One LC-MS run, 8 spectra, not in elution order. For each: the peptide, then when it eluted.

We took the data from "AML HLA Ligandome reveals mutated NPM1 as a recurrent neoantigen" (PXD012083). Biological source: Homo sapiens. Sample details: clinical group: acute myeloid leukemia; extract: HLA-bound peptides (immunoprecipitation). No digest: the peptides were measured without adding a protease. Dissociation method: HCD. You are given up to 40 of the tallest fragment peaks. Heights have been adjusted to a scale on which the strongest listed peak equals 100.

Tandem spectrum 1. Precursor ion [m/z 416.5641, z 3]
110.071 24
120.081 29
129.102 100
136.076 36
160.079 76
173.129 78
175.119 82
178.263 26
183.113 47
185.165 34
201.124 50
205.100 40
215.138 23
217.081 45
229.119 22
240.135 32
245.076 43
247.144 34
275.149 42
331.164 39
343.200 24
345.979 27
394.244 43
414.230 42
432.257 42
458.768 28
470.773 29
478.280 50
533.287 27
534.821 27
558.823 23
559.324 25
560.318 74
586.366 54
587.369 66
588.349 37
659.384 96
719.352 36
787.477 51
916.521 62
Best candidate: MTVEKVQGISR
ID confidence: 99%
Not ruled out: none
Annotated peaks:
y6: 659.384
y1: 175.119
y5: 560.318
y8: 916.521
y7: 787.477
y7^2: 394.244
y4: 432.257
a2: 205.100
y8^2: 458.768
y10^2 13C: 559.324
y10^2: 558.823
Eluted at 40.8 min

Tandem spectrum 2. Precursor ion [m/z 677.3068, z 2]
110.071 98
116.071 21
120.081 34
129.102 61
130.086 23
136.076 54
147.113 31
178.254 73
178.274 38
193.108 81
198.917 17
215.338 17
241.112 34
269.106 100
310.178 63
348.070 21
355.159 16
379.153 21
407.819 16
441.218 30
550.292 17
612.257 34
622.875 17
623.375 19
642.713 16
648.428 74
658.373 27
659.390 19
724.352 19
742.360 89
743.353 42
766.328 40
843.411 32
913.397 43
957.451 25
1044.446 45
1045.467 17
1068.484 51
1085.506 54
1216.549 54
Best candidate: HMQNTPGFMYK
ID confidence: 99%
Not ruled out: none
Annotated peaks:
b2: 269.106
imm(H): 110.071
y6: 742.360
y2: 310.178
y1-H2O: 129.102
y9: 1085.506
imm(Y): 136.076
y10: 1216.549
y9-NH3: 1068.484
b9: 1044.446
b8: 913.397
b7: 766.328
b5: 612.257
a2: 241.112
imm(F): 120.081
y7: 843.411
y1: 147.113
y3: 441.218
y8: 957.451
y1-NH3: 130.086
b3-H2O: 379.153
b6^2: 355.159
Eluted at 49.4 min

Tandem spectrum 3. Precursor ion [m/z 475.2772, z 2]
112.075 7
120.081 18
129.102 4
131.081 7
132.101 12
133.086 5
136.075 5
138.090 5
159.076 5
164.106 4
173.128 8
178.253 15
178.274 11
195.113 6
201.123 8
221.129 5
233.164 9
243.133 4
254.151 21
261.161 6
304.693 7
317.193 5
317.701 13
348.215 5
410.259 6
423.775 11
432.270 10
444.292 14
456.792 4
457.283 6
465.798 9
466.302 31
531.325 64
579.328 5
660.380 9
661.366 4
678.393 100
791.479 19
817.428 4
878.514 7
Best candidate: ASLFSGRLV
ID confidence: 99%
Not ruled out: none
Annotated peaks:
y6: 678.393
y5: 531.325
b3-H2O: 254.151
y7: 791.479
imm(F): 120.081
y4: 444.292
int LF-CO: 233.164
y6-H2O: 660.380
int SL-CO: 173.128
int SL: 201.123
a2: 131.081
y8: 878.514
int LF: 261.161
b2: 159.076
y6-NH3: 661.366
Eluted at 77.9 min

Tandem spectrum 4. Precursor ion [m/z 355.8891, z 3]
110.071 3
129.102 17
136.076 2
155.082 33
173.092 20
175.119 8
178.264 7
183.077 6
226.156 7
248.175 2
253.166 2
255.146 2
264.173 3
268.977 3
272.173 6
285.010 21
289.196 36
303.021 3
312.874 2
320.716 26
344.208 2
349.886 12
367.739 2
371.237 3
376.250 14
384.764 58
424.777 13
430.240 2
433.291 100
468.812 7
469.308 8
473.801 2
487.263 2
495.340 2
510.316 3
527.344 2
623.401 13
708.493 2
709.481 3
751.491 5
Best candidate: EAPKIRVPR
ID confidence: 99%
Not ruled out: none
Annotated peaks:
y7^2: 433.291
y6^2: 384.764
y7^3: 289.196
y5^2: 320.716
a2: 173.092
y6-NH3^2: 376.250
y7-NH3^2: 424.777
y5-NH3: 623.401
precursor-H2O^3: 349.886
y1: 175.119
y8^2: 468.812
int PK: 226.156
y2: 272.173
b2-H2O: 183.077
y6-NH3: 751.491
y4-NH3: 510.316
y3: 371.237
y4^2: 264.173
int PKIR: 495.340
y2-NH3: 255.146
y8^3: 312.874
y4: 527.344
Eluted at 33.6 min

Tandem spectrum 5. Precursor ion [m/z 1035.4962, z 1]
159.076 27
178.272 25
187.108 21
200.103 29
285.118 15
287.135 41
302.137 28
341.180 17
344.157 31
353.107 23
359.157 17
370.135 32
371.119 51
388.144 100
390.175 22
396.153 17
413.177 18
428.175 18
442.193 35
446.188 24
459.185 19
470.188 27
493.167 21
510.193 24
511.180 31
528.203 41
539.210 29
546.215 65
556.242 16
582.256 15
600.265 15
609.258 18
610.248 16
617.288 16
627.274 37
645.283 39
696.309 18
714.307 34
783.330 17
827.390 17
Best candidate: SAQGSDVSLTA
ID confidence: 99%
Not ruled out: none
Annotated peaks:
int QGSD: 388.144
b6: 546.215
b6-H2O: 528.203
b3: 287.135
b7: 645.283
b7-H2O: 627.274
b8-H2O: 714.307
b4: 344.157
int SDV: 302.137
b2: 159.076
b5-H2O: 413.177
int GSDV: 359.157
b9-H2O: 827.390
a7: 617.288
Eluted at 45.7 min

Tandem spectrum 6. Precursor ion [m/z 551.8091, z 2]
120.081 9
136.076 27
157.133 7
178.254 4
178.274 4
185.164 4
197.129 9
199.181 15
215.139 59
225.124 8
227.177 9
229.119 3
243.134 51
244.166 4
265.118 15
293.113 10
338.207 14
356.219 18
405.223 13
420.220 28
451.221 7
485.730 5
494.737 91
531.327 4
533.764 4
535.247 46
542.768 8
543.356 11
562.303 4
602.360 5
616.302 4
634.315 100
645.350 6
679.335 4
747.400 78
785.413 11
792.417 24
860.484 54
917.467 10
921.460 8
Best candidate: EIIIVDTSGR
ID confidence: 99%
Not ruled out: none
Annotated peaks:
y6: 634.315
y7: 747.400
a2: 215.139
y8: 860.484
b2: 243.134
y5: 535.247
y4: 420.220
b3: 356.219
int II-CO: 199.181
b3-H2O: 338.207
int II: 227.177
b2-H2O: 225.124
y6-H2O: 616.302
Eluted at 58.3 min

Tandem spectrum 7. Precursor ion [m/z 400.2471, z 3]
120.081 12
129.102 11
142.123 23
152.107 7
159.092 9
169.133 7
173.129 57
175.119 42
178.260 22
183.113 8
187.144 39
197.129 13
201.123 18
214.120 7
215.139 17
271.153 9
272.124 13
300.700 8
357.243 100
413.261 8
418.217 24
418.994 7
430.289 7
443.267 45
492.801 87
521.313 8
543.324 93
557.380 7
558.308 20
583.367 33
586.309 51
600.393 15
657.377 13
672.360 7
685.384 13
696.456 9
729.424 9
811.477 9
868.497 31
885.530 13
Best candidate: ITVGDLGIVRR
ID confidence: 99%
Not ruled out: none
Annotated peaks:
y6^2: 357.243
y10^2: 543.324
y9^2: 492.801
int TV-CO: 173.129
y8^2: 443.267
y1: 175.119
a2: 187.144
y5-NH3: 583.367
int TV: 201.123
b2: 215.139
y5: 600.393
b2-H2O: 197.129
int VGD: 272.124
y8: 885.530
y7-NH3: 811.477
y6-NH3: 696.456
y5^2: 300.700
int TV-H2O: 183.113
y3-NH3: 413.261
y3: 430.289
Eluted at 64.9 min

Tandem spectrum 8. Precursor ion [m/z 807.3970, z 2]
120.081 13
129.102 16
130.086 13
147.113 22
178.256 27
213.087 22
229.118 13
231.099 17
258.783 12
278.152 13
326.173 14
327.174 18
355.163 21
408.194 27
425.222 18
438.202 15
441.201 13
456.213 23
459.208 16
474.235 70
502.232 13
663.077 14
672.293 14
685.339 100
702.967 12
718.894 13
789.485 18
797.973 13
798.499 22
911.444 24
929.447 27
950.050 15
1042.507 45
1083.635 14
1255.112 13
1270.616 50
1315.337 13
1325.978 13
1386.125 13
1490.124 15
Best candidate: ETIDINKDPYFMK
ID confidence: 99%
Not ruled out: none
Annotated peaks:
y5: 685.339
y10: 1270.616
y8: 1042.507
y3-NH3: 408.194
b8-H2O: 911.444
y1: 147.113
b2-H2O: 213.087
y3: 425.222
b2: 231.099
y1-H2O: 129.102
b4: 459.208
b3-H2O: 326.173
y2: 278.152
imm(F): 120.081
b4-H2O: 441.201
int ID: 229.118
y1-NH3: 130.086
Eluted at 69.0 min